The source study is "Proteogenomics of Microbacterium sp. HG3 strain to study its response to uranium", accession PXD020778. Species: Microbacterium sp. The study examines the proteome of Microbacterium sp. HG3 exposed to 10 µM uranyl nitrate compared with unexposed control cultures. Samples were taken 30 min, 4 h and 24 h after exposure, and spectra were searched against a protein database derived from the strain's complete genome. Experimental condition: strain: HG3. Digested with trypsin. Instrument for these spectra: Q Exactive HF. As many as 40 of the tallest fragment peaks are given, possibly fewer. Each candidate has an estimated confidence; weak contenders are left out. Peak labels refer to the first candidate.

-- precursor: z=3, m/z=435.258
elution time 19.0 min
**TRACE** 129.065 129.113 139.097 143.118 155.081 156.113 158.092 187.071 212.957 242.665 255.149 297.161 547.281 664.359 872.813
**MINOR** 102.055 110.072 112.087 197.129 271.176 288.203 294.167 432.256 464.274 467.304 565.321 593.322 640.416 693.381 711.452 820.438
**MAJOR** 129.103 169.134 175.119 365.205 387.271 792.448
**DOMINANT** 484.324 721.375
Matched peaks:
| m/z | ion |
|---|---|
| 175.119 | y1 +R |
| 288.203 | y2 +L |
| 387.271 | y3 +V |
| 484.324 | y4 +P |
| 242.665 | y4++ |
| 640.416 | y6 +GV |
| 711.452 | y7 +A |
| 294.167 | b2 +RH |
| 365.205 | b3 +A |
| 464.274 | b4 +V |
| 593.322 | b5 +E |
| 297.161 | b5++ |
| 664.359 | b6 +A |
| 721.375 | b7 +G |
| 820.438 | b8 +V |
| 565.321 | b11++ +PVL |
| 158.092 | y1-NH3 |
| 271.176 | y2-NH3 |
| 467.304 | y4-NH3 |
| 129.113 | a1 |
| 693.381 | a7 |
| 792.448 | a8 |
| 129.065 | internal AG |
| 169.134 | internal VP-CO |
| 197.129 | internal VP |
| 102.055 | imm(E) |
| 110.072 | imm(H) |
| 112.087 | imm(R-NH3) |
Suggested sequence: RHAVEAGVPVLR
Confidence: confident
Mods: none | Molecular formula: C57H98N20O15 | Monoisotopic mass: 1302.7521 Da | Explained intensity: 89% | Precursor neutral mass: 1302.752 Da | Order not shown by the fragments: R1-H2